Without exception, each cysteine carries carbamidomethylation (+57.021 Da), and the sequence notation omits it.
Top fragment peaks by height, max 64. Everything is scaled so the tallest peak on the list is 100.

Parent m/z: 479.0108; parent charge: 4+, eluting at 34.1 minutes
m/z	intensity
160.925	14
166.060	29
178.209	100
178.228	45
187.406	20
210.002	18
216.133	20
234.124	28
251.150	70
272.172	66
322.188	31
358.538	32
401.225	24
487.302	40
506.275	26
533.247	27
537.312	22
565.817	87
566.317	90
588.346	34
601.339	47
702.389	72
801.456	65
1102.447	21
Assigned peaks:
216.133: int(SK)
251.150: b2
272.172: y2
322.188: b3
487.302: y4
506.275: b5-H2O
565.817: y9++
566.317: y9++ isotope
588.346: y5
601.339: y10++
702.389: y6
801.456: y7
Ranking: {"LHATTSTASK[GG]VNTSKPR": "99%"}
PTMs: a diglycine remnant of ubiquitin on K10; Elemental formula: C79H137N27O28; Monoisotopic mass: 1912.0126 Da; Precursor mass error: +0.8 ppm; Explained intensity: 63%; Backbone bonds with an ion: 9 of 16; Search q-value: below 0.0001; Species: Homo sapiens; Measured neutral mass: 1912.014 Da; Residues the ladder does not order: L1-H2, T4-T7, S9-K10, S14-K15, P16-R17

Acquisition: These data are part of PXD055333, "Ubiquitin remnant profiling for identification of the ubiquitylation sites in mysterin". Species sampled: Homo sapiens. Recorded for this sample: strain: HEK293T; material: cells; genotype: mysterin RING finger mutant (H4014N) overexpression; extract: K-ε-GG ubiquitin remnant peptide enrichment. The enzyme used for digestion was trypsin. The mass spectrometer used was Orbitrap Fusion Lumos, with HCD as the fragmentation method.